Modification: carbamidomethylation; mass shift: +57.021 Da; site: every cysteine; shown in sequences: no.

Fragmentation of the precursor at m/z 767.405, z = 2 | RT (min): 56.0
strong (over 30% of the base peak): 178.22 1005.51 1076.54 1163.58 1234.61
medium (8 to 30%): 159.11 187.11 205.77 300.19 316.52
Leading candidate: SVLASASWDK(gg)TVR (90%)
Mods: a diglycine remnant of ubiquitin on K10
Chemical formula: C66H108N20O22
Theoretical neutral mass: 1532.7947 Da
Explained intensity: 64%
Cleavages seen: 5 of 12
Residues the ladder does not order: S1-V2, S7-R13
Peaks accounted for: 1005.51: y7, 1076.54: y8, 1163.58: y9, 1234.61: y10, 187.11: b2, 300.19: b3, 159.11: a2

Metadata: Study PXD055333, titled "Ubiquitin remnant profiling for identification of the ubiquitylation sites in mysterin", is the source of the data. The sample derives from Homo sapiens. The sample: strain: HEK293T; material: cells; genotype: mysterin ATPase mutant (K2426A/K2775A) overexpression; extract: K-ε-GG ubiquitin remnant peptide enrichment. The protein sample was treated with trypsin for digestion. MS2 spectra: HCD, acquired on Orbitrap Fusion Lumos.